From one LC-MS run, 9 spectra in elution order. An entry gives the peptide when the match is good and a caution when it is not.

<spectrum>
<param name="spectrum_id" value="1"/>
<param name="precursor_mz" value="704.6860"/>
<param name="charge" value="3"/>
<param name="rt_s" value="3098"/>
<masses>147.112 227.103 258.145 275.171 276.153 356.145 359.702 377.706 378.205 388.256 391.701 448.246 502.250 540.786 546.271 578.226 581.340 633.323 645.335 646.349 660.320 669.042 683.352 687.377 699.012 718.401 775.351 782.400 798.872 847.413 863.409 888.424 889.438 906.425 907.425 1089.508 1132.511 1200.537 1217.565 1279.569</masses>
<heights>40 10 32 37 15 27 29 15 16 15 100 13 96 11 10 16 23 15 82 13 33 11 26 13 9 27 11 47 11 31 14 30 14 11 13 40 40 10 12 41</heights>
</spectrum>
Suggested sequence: unknown

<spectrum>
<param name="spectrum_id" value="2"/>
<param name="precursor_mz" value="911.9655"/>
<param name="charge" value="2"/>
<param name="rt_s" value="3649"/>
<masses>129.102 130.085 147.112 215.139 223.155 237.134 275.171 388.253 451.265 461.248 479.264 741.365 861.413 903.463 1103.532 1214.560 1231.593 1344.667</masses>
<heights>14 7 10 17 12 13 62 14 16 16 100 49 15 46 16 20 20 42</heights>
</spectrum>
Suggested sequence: EIVHLQAGQC[Carbamidomethyl]GNQIGAK - 0.40; else EIVHIQGGQC[Propionamide]GNQIGAK - 0.25; else ELVHIQGGQC[Propionamide]GNQIGAK - 0.25
Fragment annotation (first sequence): y1-H2O (129.102) | y1-NH3 (130.085) | y1 (147.112) | a2 (215.139) | int(VH) (237.134) | y3 (275.171) | y4 (388.253) | a4 (451.265) | b4-H2O (461.248) | b4 (479.264) | y14++ (741.365) | p-NH3++ (903.463) | y11 (1103.532) | y12-NH3 (1214.560) | y12 (1231.593) | y13 (1344.667)

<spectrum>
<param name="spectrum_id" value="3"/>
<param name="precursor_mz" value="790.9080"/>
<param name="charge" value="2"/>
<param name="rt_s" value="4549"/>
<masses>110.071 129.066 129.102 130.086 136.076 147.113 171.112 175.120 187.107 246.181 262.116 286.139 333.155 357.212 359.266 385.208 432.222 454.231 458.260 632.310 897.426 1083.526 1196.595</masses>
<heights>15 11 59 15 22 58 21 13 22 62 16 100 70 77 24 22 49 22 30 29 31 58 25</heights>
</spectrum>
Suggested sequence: LGDVISVHQC[Propionamide]PDVK - 0.90
Precursor mass error: -0.9 ppm
Fragment annotation: Imm-H (110.071) | y1-H2O (129.102) | y1-NH3 (130.086) | y1 (147.113) | b2 (171.112) | int(SV) (187.107) | y2 (246.181) | b3 (286.139) | a4 (357.212) | b4 (385.208) | y4 (458.260) | y5 (632.310) | y7 (897.426) | y9 (1083.526)

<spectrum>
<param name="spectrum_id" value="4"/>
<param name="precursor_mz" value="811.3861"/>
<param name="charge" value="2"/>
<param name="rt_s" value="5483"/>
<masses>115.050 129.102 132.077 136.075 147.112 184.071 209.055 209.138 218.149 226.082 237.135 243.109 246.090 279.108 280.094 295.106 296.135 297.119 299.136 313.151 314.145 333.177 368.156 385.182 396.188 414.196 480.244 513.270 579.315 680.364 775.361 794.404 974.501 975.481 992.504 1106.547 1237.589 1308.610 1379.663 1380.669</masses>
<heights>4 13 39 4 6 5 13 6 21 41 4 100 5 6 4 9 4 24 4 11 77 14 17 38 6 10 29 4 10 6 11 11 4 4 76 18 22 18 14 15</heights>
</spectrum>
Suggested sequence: NQAAMNPTNTVFDAK - 0.75
Fragment annotation: y1-H2O (129.102) | y1 (147.112) | y2 (218.149) | b2-NH3 (226.082) | b2 (243.109) | int(MN) (246.090) | b3-H2O (296.135) | b3-NH3 (297.119) | int(NPT) (313.151) | b3 (314.145) | y3 (333.177) | b4-NH3 (368.156) | b4 (385.182) | int(PTNT) (414.196) | y4 (480.244) | int(PTNTV) (513.270) | y5 (579.315) | y6 (680.364) | y7 (794.404) | y9-H2O (974.501) | y9-NH3 (975.481) | y9 (992.504) | y10 (1106.547) | y11 (1237.589) | y13 (1379.663) | y13 M+1 (1380.669)

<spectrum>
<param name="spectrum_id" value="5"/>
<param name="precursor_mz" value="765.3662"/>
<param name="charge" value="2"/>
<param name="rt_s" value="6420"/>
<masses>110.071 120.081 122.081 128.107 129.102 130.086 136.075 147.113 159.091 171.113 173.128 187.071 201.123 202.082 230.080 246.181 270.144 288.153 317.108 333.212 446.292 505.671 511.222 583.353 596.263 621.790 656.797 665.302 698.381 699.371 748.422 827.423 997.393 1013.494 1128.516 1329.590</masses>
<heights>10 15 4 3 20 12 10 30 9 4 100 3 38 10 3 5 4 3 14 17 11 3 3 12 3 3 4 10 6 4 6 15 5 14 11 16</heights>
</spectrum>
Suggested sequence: no confident match

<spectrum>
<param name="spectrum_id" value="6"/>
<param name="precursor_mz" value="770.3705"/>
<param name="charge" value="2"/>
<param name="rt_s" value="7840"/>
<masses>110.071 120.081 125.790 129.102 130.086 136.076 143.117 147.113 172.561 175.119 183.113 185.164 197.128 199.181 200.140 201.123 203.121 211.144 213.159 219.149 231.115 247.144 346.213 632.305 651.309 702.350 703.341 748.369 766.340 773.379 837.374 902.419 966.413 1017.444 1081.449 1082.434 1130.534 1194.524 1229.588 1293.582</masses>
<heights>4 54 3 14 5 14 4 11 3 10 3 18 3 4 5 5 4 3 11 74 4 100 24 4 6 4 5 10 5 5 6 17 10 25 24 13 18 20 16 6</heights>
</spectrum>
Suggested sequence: MLVIDEADEM[Oxidation]LSR with an M+2 precursor - 0.99
Fragment annotation: y1 (175.119) | y5 (651.309) | y6 (766.340) | y7-CH4SO (773.379) | y7 (837.374) | y8-CH4SO (902.419) | y8 (966.413) | y9-CH4SO (1017.444) | y9 (1081.449) | y10-CH4SO (1130.534) | y10 (1194.524) | y11-CH4SO (1229.588) | y11 (1293.582)

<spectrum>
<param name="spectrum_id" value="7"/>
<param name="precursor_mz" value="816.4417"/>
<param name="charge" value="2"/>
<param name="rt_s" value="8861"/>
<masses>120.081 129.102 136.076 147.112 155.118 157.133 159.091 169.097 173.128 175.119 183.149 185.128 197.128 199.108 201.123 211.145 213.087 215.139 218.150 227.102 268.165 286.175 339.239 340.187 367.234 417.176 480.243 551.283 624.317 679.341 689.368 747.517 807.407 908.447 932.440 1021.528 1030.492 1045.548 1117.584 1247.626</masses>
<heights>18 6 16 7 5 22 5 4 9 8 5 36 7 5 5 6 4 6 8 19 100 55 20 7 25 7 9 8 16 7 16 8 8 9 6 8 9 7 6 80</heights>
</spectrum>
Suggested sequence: ALTVPELTQQAFDAK - 0.75
Fragment annotation: Imm-F (120.081) | y1-H2O (129.102) | y1 (147.112) | a2 (157.133) | b2 (185.128) | int(VP) (197.128) | int(PE-CO) (199.108) | y2-NH3 (201.123) | int(LT) (215.139) | y2 (218.150) | int(PE) (227.102) | b3-H2O (268.165) | b3 (286.175) | int(PEL) (340.187) | b4-H2O (367.234) | y4 (480.243) | y5 (551.283) | y11++ (624.317) | y6 (679.341) | y7 (807.407) | y8 (908.447) | y9 (1021.528) | y11 (1247.626)

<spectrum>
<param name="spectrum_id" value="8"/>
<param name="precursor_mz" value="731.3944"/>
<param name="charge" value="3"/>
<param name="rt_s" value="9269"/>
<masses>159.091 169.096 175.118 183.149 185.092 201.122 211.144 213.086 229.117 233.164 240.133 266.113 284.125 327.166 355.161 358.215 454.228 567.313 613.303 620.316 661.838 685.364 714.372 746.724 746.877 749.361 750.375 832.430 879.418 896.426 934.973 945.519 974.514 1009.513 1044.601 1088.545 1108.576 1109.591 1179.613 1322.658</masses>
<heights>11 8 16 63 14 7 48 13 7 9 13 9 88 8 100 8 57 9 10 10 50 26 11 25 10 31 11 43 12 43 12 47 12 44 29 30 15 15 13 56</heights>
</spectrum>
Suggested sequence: IPLFSAAGLPHNE[Methyl]IAAQIC[Carbamidomethyl]R - 0.20; else IPIFSAAGLPHNE[Methyl]IAAQIC[Carbamidomethyl]R - 0.20
Leucine and isoleucine cannot be told apart here.
Fragment annotation (first sequence): y1 (175.118) | a2 (183.149) | b2 (211.144) | y10++ (613.303) | y11++ (661.838) | y13++ (746.877) | y17++ (934.973) | y8 (974.514) | b19++ (1009.513) | y9 (1088.545) | y11 (1322.658)

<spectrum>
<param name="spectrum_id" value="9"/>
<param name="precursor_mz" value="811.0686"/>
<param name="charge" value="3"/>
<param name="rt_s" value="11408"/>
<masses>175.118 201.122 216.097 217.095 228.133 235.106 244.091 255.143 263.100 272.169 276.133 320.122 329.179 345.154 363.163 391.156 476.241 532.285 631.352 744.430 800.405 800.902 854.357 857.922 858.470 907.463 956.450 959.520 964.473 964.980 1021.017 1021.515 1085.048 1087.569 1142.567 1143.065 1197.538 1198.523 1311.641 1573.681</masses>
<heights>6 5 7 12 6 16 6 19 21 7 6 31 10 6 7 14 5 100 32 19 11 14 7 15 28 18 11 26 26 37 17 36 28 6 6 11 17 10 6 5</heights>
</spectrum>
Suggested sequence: FDGAINVDITEFQTNLVPYPR, carrying a sodium ion in place of a proton (+21.982 Da) at an undetermined site - 0.30; else FDGALNVDLTEFQTNLVPYPR plus a sodium ion in place of a proton (+21.982 Da), site not determined - 0.30; else FDGALNVDITEFQTNLVPYPR and a sodium ion in place of a proton (+21.982 Da), position not fixed by the fragments - 0.30
Leucine and isoleucine cannot be told apart here.
Fragment annotation (first sequence): y1 (175.118) | int(TN) (216.097) | int(IN) (228.133) | a2 (235.106) | int(DGA) (244.091) | y2-NH3 (255.143) | b2 (263.100) | y2 (272.169) | int(FQ) (276.133) | b3 (320.122) | int(TNL) (329.179) | a4 (363.163) | b4 (391.156) | y4 (532.285) | y5 (631.352) | y6 (744.430) | y13++ (800.405) | y13++ M+1 (800.902) | y14++ (857.922) | y7 (858.470) | y15++ (907.463) | y8 (959.520) | y16++ (964.473) | y16++ M+1 (964.980) | y17++ (1021.017) | y17++ M+1 (1021.515) | y19++ (1085.048) | y9 (1087.569) | y20++ (1142.567) | y20++ M+1 (1143.065) | b11 (1197.538) | b14 (1573.681)

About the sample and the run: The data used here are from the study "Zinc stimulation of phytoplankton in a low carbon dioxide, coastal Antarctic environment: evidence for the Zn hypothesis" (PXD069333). Shipboard incubation experiments with natural coastal Antarctic phytoplankton communities tested whether zinc, iron and vitamin B12 limit growth. Seawater was amended with iron, zinc, B12, combinations, or the iron chelator desferrioxamine B, and the biomass was analysed by metaproteomics to detect zinc and iron stress proteins. Biomass on GFF filters; SDS extraction with 95 °C heating, reduction, alkylation, trypsin digestion; 2 µg injected on UltiMate 3000 RSLCnano with online two-dimensional active modulation, Orbitrap Fusion DDA, 240 min; some runs repeated with high AGC target. The sample: organism: marine phytoplankton community (marine metagenome); material: seawater particulate biomass on GFF filter; setting: coastal Antarctic surface ocean, shipboard incubation; treatment: iron. enzyme=trypsin. Recorded on Orbitrap Fusion.